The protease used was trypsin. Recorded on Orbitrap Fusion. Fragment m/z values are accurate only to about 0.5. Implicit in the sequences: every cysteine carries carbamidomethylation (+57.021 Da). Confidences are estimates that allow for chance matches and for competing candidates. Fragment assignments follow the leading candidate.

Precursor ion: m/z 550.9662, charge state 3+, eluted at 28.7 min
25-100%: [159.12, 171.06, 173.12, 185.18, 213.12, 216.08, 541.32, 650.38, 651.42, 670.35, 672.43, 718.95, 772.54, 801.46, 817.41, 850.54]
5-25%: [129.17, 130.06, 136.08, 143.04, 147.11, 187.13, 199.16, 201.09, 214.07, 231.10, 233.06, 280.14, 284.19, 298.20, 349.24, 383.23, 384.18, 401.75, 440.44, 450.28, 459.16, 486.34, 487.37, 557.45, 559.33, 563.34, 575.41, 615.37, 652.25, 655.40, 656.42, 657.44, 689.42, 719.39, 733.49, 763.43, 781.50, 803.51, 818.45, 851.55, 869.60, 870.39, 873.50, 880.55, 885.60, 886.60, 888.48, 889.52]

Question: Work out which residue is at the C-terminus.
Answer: Lysine, K.

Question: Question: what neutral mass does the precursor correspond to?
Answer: Neutral mass = 3 × (m/z − 1.00728) = 1649.877 Da.

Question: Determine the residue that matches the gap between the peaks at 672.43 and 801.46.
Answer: The gap equals 129.03 and corresponds to glutamate (E), which has a residue mass of 129.04.

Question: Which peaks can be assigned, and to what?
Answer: {"y1-H2O": 129.17, "y1": 147.11, "a2": 159.12, "b2": 187.13, "b5++": 280.14, "b3-NH3": 298.20, "y3": 349.24, "y4": 450.28, "b5-H2O": 541.32, "b5": 559.33, "y5": 563.34, "y6": 650.38, "y6 isotope": 651.42, "b6-NH3": 655.40, "b6": 672.43, "y7": 763.43, "b7": 801.46, "y8": 850.54, "b8": 888.48, "b8 isotope": 889.52}

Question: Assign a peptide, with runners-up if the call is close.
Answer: SVKDELESISITTTK
Probability correct: 0.99
Runners-up: none in contention

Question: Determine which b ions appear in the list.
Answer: b2, b5, b6, b7 and b8.

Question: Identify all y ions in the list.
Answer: y1, y3, y4, y5, y6, y7 and y8.